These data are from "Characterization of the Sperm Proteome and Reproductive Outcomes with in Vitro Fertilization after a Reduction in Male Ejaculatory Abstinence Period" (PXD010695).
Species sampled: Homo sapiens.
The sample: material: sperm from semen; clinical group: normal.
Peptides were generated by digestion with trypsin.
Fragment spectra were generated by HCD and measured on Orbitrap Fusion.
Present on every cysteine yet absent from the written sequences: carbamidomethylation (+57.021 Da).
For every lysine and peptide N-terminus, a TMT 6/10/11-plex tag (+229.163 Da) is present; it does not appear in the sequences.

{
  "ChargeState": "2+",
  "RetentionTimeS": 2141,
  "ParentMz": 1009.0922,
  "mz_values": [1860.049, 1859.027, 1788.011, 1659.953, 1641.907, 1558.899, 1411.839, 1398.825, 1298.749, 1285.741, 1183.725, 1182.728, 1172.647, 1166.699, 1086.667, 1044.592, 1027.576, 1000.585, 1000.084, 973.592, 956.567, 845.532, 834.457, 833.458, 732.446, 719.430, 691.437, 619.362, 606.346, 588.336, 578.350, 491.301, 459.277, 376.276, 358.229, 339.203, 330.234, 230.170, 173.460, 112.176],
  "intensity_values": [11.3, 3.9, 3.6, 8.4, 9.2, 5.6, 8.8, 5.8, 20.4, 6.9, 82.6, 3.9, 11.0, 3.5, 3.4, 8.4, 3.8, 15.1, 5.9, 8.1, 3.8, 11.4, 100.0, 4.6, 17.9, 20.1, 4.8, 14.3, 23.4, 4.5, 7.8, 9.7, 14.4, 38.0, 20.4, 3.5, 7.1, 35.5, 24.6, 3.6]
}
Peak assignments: 376.276 y1 | 491.301 y2 | 619.362 y3 | 732.446 y4 | 845.532 y5 | 973.592 y6 | 1086.667 y7 | 1183.725 y8 | 1298.749 y9 | 1411.839 y10 | 1558.899 y11 | 1659.953 y12 | 358.229 b1 | 459.277 b2 | 606.346 b3 | 719.430 b4 | 834.457 b5 | 1044.592 b7 | 1172.647 b8 | 1285.741 b9 | 1398.825 b10 | 1641.907 b12 | 956.567 y6-NH3 | 1166.699 y8-NH3 | 588.336 b3-H2O | 1027.576 b7-NH3 | 330.234 a1 | 578.350 a3 | 691.437 a4 | 1000.084 precursor-H2O²⁺ | 1000.585 precursor-NH3²⁺ | 339.203 int. PLQ | 230.170 whole tag
Plausible peptides:
* QTFIDPLQLLQDK (99%)
Mass error: +1.8 ppm | Backbone bonds with an ion: 12 of 12 | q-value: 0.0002 | Protein: Endophilin-A3 (SH3GL3, Q99963) | Residues: 137-149 | Species: Homo sapiens